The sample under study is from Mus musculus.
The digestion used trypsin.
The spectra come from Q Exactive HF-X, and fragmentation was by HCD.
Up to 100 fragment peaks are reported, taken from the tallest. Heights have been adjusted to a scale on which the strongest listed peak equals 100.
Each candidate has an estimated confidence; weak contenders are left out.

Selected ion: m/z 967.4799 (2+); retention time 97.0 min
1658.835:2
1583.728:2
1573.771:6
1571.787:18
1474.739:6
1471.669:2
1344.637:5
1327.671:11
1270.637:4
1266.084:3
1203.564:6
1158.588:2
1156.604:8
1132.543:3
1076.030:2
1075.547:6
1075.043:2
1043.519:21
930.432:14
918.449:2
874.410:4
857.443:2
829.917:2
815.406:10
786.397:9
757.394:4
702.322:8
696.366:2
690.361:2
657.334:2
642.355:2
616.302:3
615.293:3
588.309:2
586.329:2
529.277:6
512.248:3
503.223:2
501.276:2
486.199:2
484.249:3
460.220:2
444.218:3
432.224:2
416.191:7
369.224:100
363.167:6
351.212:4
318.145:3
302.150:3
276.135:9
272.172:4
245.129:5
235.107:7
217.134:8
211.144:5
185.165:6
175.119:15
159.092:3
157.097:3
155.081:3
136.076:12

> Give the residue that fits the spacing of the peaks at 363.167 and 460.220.
gap=97.053; residue=proline (P); residue mass=97.053

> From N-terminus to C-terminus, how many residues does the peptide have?
The peptide is 18 residues long.

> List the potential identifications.
GAFSPFGNIIDLSMDPPR
Probability: 0.99

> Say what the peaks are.
175.119: y(1); 217.134: int(PF-CO); 235.107: int(FS); 245.129: int(PF); 272.172: y(2); 276.135: b(3); 302.150: int(PFG); 351.212: y(3)-H2O; 363.167: b(4); 369.224: y(3); 416.191: int(PFGN); 432.224: a(5); 460.220: b(5); 484.249: y(4); 529.277: int(PFGNI); 615.293: y(5); 702.322: y(6); 786.397: y(14)²⁺; 815.406: y(7); 829.917: y(15)²⁺; 874.410: b(9)-NH3; 930.432: y(8); 1043.519: y(9); 1156.604: y(10); 1270.637: y(11); 1327.671: y(12); 1474.739: y(13); 1571.787: y(14); 1658.835: y(15)

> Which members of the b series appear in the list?
b3, b4 and b5.

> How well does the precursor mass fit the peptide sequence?
Theory gives m/z 967.4775; the error is then +2.5 ppm.